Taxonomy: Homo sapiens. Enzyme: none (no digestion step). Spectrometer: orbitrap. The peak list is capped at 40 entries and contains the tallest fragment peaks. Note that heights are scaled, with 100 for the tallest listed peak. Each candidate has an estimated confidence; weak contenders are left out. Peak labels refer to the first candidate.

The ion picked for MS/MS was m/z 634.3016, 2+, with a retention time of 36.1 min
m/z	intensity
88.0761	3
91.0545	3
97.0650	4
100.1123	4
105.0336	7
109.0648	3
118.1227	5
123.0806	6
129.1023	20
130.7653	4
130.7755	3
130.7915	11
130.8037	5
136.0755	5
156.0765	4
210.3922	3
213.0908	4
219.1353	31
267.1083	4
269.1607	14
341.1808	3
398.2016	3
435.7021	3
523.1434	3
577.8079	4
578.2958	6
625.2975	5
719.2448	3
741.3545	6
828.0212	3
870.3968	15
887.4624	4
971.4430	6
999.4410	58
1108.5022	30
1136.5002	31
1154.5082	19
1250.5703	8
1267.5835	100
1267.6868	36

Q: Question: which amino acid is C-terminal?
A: Leucine or isoleucine, written L/I.

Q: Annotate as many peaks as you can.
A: 269.1607 (y2 +HL) | 398.2016 (y3 +E) | 578.2958 (b4) | 741.3545 (b5 +Y) | 870.3968 (b6 +E) | 435.7021 (b6²⁺) | 999.4410 (b7 +E) | 1136.5002 (b8 +H) | 971.4430 (a7) | 1108.5022 (a8) | 625.2975 (prec-H2O²⁺) | 136.0755 (imm Y)

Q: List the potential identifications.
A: RHFHYEEHL
How sure: almost certain, 99%
Other contenders: none found

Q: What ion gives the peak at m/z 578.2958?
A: Identity of m/z 578.2958: b4 - the first 4 residues (RHFH), charge 1+.

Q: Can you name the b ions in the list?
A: b4, b5, b6, b7 and b8.

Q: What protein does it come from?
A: Regulator of cell cycle RGCC (RGCC, Q9H4X1), residues 49 to 57.

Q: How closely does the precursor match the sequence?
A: The mass error is -0.6 ppm, as the calculated m/z is 634.3020.